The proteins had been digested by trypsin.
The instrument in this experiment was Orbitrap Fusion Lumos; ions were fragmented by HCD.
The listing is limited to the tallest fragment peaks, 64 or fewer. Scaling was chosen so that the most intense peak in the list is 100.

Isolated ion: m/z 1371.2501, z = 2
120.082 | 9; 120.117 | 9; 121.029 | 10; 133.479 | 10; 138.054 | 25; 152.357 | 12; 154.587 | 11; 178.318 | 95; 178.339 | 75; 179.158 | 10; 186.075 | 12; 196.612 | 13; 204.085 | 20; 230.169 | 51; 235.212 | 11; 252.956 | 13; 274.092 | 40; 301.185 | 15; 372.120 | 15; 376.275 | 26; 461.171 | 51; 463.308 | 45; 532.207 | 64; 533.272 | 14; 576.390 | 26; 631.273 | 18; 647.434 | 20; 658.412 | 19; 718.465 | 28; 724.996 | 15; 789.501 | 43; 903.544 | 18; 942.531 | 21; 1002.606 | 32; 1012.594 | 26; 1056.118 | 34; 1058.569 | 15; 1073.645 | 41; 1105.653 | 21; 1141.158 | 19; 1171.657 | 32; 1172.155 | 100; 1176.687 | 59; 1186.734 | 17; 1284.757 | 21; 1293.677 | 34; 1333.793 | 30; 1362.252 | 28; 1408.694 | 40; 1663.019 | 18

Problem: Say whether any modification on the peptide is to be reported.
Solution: Yes, modified as follows: acetylation on the N-terminus, a TMT 6/10/11-plex tag on K10 and a TMT 6/10/11-plex tag on K23.

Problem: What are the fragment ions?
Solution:
376.275  y1
463.308  y2
576.390  y3
647.434  y4
718.465  y5
789.501  y6
1002.606  y9
1073.645  y10
1186.734  y11
1333.793  y12
903.544  y14++
1012.594  y16++
1056.118  y17++
1105.653  y18++
1141.158  y19++
1176.687  y20++
461.171  b4
532.207  b5
631.273  b6
1293.677  b10
1408.694  b11
372.120  b3-H2O
1362.252  p-H2O++
120.082  imm F
230.169  intact tag

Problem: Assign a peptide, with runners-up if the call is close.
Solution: [+42.0106]-MTDAAVSFAK[+229.1629]DFLAGGVAAAISK[+229.1629]
Match confidence: 99%

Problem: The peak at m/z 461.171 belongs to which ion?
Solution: m/z 461.171, ion b4, the first 4 residues (MTDA), charge 1+.

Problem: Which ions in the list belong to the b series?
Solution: b4, b5, b6, b10 and b11.

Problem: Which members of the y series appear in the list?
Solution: y1, y2, y3, y4, y5, y6, y9, y10, y11, y12, y14, y16, y17, y18, y19 and y20.